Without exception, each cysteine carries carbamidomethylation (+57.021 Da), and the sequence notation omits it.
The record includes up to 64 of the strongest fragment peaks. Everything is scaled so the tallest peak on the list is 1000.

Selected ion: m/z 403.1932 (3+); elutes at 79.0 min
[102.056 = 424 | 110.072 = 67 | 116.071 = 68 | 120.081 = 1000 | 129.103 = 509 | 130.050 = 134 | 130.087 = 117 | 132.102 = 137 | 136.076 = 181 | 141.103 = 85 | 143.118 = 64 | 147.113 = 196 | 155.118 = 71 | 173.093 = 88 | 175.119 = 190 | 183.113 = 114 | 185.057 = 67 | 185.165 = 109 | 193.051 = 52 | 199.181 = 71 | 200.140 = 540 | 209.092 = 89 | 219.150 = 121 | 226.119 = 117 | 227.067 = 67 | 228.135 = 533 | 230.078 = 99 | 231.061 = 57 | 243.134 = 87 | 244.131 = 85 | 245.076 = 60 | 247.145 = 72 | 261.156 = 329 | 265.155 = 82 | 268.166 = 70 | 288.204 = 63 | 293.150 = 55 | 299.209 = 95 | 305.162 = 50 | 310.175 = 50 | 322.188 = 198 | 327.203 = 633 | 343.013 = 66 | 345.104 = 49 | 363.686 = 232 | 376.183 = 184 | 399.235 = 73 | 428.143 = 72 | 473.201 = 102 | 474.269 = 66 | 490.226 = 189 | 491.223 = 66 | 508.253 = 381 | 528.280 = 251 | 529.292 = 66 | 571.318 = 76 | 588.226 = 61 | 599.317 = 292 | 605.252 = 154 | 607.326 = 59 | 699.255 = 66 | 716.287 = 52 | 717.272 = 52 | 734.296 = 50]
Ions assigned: E immonium = 102.056; F immonium = 120.081; y1-H2O = 129.103; y1-NH3 = 130.087; y1 = 147.113; a2 = 200.140; internal VF-CO = 219.150; internal ED-H2O = 227.067; b2 = 228.135; internal DN = 230.078; y2-NH3 = 244.131; internal ED = 245.076; internal VF = 247.145; y2 = 261.156; a3 = 299.209; b3-NH3 = 310.175; b3 = 327.203; internal DND = 345.104; y3 = 376.183; y4-NH3 = 473.201; b4 = 474.269; y4 = 490.226; y5-NH3 = 588.226; y5 = 605.252; y6-H2O = 716.287; y6-NH3 = 717.272; y6 = 734.296
Likeliest peptide: NLVFEDNDNK
P(correct): 99%
Mods: none | Molecular formula: C51H78N14O20 | Calculated mass: 1206.5517 Da | Explained intensity: 59% | Backbone bonds with an ion: 8 of 9 | Protein match: Plakophilin-2 (PKP2, Q99959) | Order not shown by the fragments: N1-L2

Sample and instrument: The analysed material came from Homo sapiens. Sample conditions: material: colorectal tissue, microdissected cells (FFPE); clinical group: adenoma. Protease: trypsin. MS/MS fragmentation: HCD.